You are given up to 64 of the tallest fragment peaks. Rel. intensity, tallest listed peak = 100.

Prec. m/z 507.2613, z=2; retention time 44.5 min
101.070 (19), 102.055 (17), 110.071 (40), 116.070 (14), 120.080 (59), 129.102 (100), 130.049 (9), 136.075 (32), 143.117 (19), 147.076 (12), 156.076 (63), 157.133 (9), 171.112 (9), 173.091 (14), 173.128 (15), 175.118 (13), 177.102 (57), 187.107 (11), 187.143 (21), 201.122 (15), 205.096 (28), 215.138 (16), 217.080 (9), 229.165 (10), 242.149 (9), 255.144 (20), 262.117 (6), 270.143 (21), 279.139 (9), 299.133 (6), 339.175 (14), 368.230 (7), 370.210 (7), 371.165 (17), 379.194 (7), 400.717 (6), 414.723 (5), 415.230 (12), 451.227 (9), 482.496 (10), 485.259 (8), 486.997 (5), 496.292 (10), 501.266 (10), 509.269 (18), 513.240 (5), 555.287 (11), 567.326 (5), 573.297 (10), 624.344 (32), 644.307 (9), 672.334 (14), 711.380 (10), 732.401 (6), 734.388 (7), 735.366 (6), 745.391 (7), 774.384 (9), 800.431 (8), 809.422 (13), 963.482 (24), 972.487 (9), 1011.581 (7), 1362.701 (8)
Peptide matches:
* GFGQGAGALVH: confident, 99%
Modified residues: none
Chemical formula: C45H68N14O13
Theoretical neutral mass: 1012.5090 Da
Share of listed intensity explained: 36%
Cleavages seen: 8 of 10
Source protein: Cysteine and glycine-rich protein 1 (Csrp1, P97315)
Location: 181-191
Organism: Mus musculus
Neutral mass: 1012.508 Da
Marked peaks: 101.070 is imm. Q, 110.071 is imm. H, 120.080 is imm. F, 156.076 is y1, 177.102 is a2, 205.096 is b2, 242.149 is int. GAL, 255.144 is y2, 262.117 is b3, 368.230 is y3, 496.292 is y5, 567.326 is y6, 624.344 is y7, 735.366 is y8-NH3, 809.422 is y9

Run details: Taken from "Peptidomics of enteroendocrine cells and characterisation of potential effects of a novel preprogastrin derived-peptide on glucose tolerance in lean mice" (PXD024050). Sampled organism(s): Mus musculus. A protease was not used on the sample before the peptides were measured. Instrument | Q Exactive.